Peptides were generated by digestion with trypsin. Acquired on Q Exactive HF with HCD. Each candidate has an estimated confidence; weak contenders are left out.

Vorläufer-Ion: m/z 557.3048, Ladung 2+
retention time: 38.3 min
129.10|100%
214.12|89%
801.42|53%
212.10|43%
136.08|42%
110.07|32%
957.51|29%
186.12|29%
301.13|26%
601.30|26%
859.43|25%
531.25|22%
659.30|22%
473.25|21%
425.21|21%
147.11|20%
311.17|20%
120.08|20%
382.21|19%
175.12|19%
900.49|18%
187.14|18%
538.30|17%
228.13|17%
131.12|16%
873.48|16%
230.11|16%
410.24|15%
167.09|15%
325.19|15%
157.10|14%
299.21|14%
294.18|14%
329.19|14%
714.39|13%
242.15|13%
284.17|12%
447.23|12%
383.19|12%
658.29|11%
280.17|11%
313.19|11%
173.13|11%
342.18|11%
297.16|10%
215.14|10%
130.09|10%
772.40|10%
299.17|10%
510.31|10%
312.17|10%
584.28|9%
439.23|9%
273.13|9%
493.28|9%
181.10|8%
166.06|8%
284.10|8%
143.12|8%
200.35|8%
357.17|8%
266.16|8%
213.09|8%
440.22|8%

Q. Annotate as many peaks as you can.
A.
y(1)	175.12
y(5)	473.25
y(6)	601.30
y(7)	714.39
y(8)	801.42
y(9)	900.49
y(10)	957.51
b(1)	157.10
b(2)	214.12
b(3)	313.19
y(3)-NH3	312.17
y(6)-NH3	584.28
b(4)-H2O	382.21
a(1)	129.10
a(2)	186.12
internal-IQG	299.17

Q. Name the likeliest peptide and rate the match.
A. [+57.0215]-VGVSIQGSPGR
How sure: highly likely

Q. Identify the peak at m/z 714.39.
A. For m/z 714.39, the assignment is y(7): the last 7 residues (IQGSPGR), charge 1+.